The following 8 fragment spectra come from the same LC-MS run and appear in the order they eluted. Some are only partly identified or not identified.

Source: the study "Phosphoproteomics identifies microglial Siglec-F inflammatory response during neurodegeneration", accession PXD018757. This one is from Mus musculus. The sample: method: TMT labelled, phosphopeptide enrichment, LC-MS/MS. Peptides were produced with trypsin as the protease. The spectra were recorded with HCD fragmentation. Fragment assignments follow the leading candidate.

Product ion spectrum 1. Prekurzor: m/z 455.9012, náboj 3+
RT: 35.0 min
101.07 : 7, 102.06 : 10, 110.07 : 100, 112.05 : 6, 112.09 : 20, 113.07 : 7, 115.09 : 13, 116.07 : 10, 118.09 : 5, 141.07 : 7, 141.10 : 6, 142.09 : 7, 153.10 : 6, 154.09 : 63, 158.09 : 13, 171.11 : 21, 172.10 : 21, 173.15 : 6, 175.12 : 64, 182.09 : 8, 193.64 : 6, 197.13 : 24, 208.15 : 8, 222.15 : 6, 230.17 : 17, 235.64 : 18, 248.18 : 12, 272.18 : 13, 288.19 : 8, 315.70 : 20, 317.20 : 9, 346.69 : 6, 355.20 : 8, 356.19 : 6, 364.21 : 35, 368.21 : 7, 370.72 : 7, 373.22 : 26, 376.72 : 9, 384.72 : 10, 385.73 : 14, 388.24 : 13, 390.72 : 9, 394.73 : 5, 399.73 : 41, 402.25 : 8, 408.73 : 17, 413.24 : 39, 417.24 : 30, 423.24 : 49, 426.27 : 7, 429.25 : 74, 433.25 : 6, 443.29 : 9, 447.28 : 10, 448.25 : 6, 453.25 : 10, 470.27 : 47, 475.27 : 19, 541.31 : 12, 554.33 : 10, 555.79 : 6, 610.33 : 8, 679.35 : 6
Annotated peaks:
m/z 175.12: y1
m/z 423.24: prec-H3PO4+++
m/z 470.27: y4
m/z 399.73: b6-H3PO4++
m/z 364.21: b5-H3PO4++
m/z 373.22: y3
m/z 112.09: imm. R-NH3
m/z 235.64: y4++
m/z 230.17: intact tag
m/z 158.09: y1-NH3
m/z 541.31: y5
m/z 554.33: b3-NH3
m/z 453.25: y4-NH3
m/z 443.29: b2
m/z 610.33: y6-H3PO4
m/z 101.07: imm. Q
m/z 426.27: b2-NH3
m/z 448.25: b7-H3PO4++
m/z 193.64: b1++
m/z 222.15: b2++
m/z 356.19: y3-NH3
Candidate: (tmt)-RGQSS(ph)APPTR - 0.90; else (tmt)-RGQS(ph)SAPPTR - 0.10
Cleavages seen: 6 of 9; Taxon: Mus musculus; Residues the ladder does not order: Q3-S5, P8-T9

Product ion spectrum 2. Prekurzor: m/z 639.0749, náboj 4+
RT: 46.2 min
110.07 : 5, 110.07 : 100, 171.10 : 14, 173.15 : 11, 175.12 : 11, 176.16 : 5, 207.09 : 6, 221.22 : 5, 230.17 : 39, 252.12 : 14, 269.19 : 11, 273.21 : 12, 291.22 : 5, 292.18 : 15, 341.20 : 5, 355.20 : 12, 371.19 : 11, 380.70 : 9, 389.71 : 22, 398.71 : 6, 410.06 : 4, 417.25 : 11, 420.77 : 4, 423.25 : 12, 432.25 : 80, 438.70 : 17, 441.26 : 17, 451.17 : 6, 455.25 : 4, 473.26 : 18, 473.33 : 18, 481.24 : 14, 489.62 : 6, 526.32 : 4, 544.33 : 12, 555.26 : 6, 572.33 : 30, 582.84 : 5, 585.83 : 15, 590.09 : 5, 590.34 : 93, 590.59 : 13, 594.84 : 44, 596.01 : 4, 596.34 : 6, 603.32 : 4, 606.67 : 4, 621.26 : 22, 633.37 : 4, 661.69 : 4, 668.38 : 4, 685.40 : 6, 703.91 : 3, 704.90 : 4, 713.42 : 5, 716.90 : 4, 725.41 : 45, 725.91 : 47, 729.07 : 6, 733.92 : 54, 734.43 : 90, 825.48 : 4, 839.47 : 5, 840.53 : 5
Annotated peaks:
m/z 110.07: imm. H
m/z 734.43: y11++ 13C
m/z 733.92: y11++
m/z 725.91: y11-NH3++ 13C
m/z 725.41: y11-NH3++
m/z 230.17: intact tag
m/z 572.33: b4-H3PO4
m/z 473.33: y2
m/z 473.26: b3-H3PO4
m/z 438.70: b6-H3PO4++
m/z 355.20: b5-H3PO4++
m/z 489.62: y11+++
m/z 685.40: y10++
m/z 840.53: y5
m/z 633.37: y9-NH3++
m/z 420.77: y5++
m/z 661.69: y15+++
Candidate: (tmt)-SSS(ph)VHS(ph)IPSTANRPNRPK(tmt) - 0.35; else (tmt)-SS(ph)SVHS(ph)IPSTANRPNRPK(tmt) - 0.35; else (tmt)-S(ph)SSVHS(ph)IPSTANRPNRPK(tmt) - 0.15
Taxon: Mus musculus

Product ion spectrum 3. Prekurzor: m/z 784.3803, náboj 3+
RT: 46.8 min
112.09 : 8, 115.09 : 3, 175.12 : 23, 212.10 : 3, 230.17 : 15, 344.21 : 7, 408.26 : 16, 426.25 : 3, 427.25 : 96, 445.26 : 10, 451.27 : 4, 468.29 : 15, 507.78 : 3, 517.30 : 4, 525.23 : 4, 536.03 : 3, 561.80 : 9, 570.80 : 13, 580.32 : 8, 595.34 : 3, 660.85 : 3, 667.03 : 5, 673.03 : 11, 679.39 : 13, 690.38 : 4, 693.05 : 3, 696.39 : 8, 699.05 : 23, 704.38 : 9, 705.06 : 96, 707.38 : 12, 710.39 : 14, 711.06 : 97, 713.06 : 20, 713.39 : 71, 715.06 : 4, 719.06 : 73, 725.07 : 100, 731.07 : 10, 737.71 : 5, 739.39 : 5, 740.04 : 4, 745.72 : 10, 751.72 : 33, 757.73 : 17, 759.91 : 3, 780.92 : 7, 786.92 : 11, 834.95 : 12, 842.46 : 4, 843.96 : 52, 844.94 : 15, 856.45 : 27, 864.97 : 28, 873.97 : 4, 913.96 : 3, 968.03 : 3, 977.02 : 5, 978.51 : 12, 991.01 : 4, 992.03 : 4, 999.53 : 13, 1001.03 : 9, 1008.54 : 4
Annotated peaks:
m/z 427.25: b3-H3PO4
m/z 751.72: prec-H3PO4+++
m/z 864.97: y17-H3PO4++
m/z 175.12: y1
m/z 468.29: y4
m/z 230.17: intact tag
m/z 679.39: y6
m/z 112.09: imm. R-NH3
m/z 580.32: y11-H3PO4++
m/z 780.92: y15-H3PO4++
m/z 344.21: b2
m/z 451.27: y4-NH3
m/z 517.30: y9++
m/z 525.23: b3
m/z 913.96: y17++
m/z 595.34: b5-H3PO4
Candidate: (tmt)-GGT(ph)PAGSTRGS(ph)PTRPNPPVR - 0.70; else (tmt)-GGT(ph)PAGSTRGSPT(ph)RPNPPVR - 0.15
Taxon: Mus musculus

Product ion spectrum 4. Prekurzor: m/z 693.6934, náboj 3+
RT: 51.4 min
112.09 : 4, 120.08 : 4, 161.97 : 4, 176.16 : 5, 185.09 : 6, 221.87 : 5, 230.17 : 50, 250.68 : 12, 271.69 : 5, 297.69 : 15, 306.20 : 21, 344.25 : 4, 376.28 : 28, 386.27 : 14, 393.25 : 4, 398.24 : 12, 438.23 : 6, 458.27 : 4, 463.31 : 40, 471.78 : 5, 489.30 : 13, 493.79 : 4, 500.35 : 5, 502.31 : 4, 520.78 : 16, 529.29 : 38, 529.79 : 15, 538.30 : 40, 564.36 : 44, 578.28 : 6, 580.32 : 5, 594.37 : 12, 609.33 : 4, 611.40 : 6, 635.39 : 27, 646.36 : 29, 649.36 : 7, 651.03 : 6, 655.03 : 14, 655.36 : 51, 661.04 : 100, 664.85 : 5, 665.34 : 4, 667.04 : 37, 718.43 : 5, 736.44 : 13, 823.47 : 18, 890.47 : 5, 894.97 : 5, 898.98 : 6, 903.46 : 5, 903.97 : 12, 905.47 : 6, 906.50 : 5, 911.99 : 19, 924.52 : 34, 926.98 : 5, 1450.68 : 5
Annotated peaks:
m/z 661.04: prec-H3PO4+++
m/z 230.17: intact tag
m/z 564.36: y3
m/z 463.31: y2
m/z 529.29: b7-H3PO4++
m/z 924.52: y7
m/z 376.28: y1
m/z 635.39: y4
m/z 306.20: b3-H3PO4++
m/z 823.47: y6
m/z 386.27: b1
m/z 736.44: y5
m/z 398.24: b5-H3PO4++
m/z 578.28: b7++
m/z 185.09: internal PS
m/z 611.40: b3-H3PO4
m/z 438.23: b5-H2O++
m/z 471.78: b6-H3PO4++
m/z 718.43: y5-H2O
m/z 271.69: b2++
m/z 906.50: y7-H2O
m/z 120.08: imm. F
m/z 112.09: imm. R-NH3
Candidate: (tmt)-RRS(ph)PSFDTSTATSK(tmt) - 0.98
Cleavages seen: 9 of 13; Taxon: Mus musculus; Residues the ladder does not order: S3-D7

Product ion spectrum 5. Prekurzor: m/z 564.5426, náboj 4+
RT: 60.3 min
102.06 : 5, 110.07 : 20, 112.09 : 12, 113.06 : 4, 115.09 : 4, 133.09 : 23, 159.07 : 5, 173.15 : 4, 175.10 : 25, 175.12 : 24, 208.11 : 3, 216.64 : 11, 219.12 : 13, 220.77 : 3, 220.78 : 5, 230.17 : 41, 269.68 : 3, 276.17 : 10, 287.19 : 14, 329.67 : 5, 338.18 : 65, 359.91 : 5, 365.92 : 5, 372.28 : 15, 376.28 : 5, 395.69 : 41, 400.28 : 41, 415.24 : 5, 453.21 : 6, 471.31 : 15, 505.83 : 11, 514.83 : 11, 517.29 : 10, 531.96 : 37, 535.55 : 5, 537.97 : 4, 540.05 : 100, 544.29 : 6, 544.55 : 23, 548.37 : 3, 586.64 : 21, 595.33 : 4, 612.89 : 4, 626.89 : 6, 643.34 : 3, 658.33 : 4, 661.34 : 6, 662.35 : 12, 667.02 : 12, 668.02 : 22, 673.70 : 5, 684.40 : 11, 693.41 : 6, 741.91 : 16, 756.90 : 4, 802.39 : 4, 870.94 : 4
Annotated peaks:
m/z 540.05: prec-H3PO4++++
m/z 338.18: y5++
m/z 395.69: y6++
m/z 400.28: b2
m/z 230.17: intact tag
m/z 175.12: y1
m/z 741.91: b10-H3PO4++
m/z 372.28: a2
m/z 471.31: b5++
m/z 287.19: b1
m/z 112.09: imm. R-NH3
m/z 505.83: b6-H3PO4++
m/z 684.40: b9-H3PO4++
m/z 216.64: y3++
m/z 276.17: y2
m/z 453.21: y7++
m/z 626.89: b8-H3PO4++
m/z 544.29: y4-NH3
m/z 329.67: y5-NH3++
m/z 102.06: imm. E
m/z 415.24: y3-NH3
m/z 658.33: y5-NH3
Candidate: (tmt)-GLPSK(tmt)S(ph)LEDDNERTR - 0.85; else (tmt)-GLPS(ph)K(tmt)SLEDDNERTR - 0.15
Cleavages seen: 9 of 14; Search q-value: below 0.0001; Taxon: Mus musculus; Residues the ladder does not order: P3-K5, S6-E8, N11-E12

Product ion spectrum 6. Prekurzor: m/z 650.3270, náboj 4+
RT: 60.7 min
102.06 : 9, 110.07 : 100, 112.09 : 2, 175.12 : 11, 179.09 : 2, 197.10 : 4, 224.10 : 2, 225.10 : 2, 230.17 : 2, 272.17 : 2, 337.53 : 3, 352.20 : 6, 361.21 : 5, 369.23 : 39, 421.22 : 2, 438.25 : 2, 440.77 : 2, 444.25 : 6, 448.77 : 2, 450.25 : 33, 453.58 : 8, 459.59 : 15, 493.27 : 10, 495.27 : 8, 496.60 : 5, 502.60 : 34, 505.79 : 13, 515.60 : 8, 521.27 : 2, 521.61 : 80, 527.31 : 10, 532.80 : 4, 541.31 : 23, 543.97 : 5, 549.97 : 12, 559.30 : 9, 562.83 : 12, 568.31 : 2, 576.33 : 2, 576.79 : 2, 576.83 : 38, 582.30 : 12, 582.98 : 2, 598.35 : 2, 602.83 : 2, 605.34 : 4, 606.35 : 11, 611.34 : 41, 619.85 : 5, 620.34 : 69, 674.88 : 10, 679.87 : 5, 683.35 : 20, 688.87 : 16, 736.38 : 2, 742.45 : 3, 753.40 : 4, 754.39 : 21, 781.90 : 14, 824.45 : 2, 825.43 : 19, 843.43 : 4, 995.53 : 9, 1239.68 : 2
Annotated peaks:
m/z 110.07: imm. H
m/z 521.61: b12+++
m/z 620.34: b9++
m/z 611.34: b9-H2O++
m/z 369.23: y3
m/z 576.83: b8++
m/z 502.60: b11+++
m/z 541.31: b7++
m/z 754.39: y8-H3PO4
m/z 683.35: y7-H3PO4
m/z 825.43: y9-H3PO4
m/z 688.87: b10++
m/z 459.59: b10+++
m/z 781.90: b12++
m/z 505.79: b6++
m/z 582.30: y6-H3PO4
m/z 175.12: y1
m/z 995.53: y11-H3PO4
m/z 102.06: imm. E
m/z 559.30: b13+++
m/z 495.27: y5-H3PO4
m/z 352.20: y3-NH3
m/z 679.87: b10-H2O++
m/z 361.21: b7+++
m/z 197.10: internal SH-CO
m/z 532.80: b7-NH3++
m/z 753.40: b11++
m/z 337.53: b6+++
m/z 742.45: b4-NH3
m/z 272.17: y2
m/z 230.17: intact tag
m/z 112.09: imm. R-NH3
m/z 582.98: b14+++
m/z 1239.68: b9
m/z 448.77: b5++
m/z 225.10: internal SH
m/z 438.25: y4-H3PO4
m/z 568.31: b8-NH3++
Candidate: (tmt)-YRPLHNAASHEGLAATSGS(ph)PPR - 0.98
Cleavages seen: 13 of 21; Taxon: Mus musculus; Residues the ladder does not order: Y1-H5, A15-S19

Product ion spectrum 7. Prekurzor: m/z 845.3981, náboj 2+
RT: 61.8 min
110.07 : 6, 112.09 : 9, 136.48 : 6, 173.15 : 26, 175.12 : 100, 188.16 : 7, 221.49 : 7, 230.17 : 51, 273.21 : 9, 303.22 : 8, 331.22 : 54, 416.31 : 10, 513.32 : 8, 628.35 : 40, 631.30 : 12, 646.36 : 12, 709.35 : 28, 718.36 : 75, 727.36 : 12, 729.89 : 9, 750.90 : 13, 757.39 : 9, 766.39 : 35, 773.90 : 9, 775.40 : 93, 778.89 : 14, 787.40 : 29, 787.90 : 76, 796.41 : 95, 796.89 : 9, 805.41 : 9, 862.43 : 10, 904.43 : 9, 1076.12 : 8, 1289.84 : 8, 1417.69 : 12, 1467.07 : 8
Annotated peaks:
m/z 175.12: y1
m/z 796.41: prec-H3PO4++
m/z 775.40: b5
m/z 331.22: b1
m/z 230.17: intact tag
m/z 628.35: b4-H2O
m/z 709.35: b11-H3PO4++
m/z 631.30: y11-H3PO4++
m/z 646.36: b4
m/z 1417.69: b11-H3PO4
m/z 862.43: b6
m/z 416.31: a2
m/z 757.39: b5-H2O
m/z 112.09: imm. R-NH3
m/z 513.32: b3-H2O
m/z 303.22: a1
Candidate: (tmt)-TLSDESLC(cam)S(ph)GRR - 0.85; else (tmt)-TLSDES(ph)LC(cam)SGRR - 0.05
Cleavages seen: 5 of 11; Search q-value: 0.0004; Taxon: Mus musculus; Residues the ladder does not order: L2-D4, L7-R11

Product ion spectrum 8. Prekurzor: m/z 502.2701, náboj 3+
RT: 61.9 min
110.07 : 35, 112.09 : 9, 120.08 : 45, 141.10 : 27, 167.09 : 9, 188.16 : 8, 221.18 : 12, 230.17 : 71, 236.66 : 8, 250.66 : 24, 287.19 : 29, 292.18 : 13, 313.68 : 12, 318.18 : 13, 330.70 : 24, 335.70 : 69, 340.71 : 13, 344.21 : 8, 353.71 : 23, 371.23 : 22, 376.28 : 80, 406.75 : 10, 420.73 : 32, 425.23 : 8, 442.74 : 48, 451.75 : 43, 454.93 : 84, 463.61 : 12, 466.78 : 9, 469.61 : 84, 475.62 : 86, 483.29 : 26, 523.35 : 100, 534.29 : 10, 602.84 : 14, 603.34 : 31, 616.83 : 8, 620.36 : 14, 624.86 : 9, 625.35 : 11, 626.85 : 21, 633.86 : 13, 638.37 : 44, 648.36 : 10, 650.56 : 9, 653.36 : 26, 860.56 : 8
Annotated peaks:
m/z 523.35: y2
m/z 469.61: prec-H3PO4+++
m/z 376.28: y1
m/z 230.17: intact tag
m/z 335.70: b4-H3PO4++
m/z 442.74: b6-H3PO4++
m/z 120.08: imm. F
m/z 638.37: y3
m/z 483.29: b2-NH3
m/z 250.66: b2++
m/z 620.36: y3-H2O
m/z 292.18: b3-H3PO4++
m/z 112.09: imm. R-NH3
m/z 344.21: b1
Candidate: (tmt)-NRT(ph)SVDFK(tmt) - 0.75; else (tmt)-NRTS(ph)VDFK(tmt) - 0.20
Taxon: Mus musculus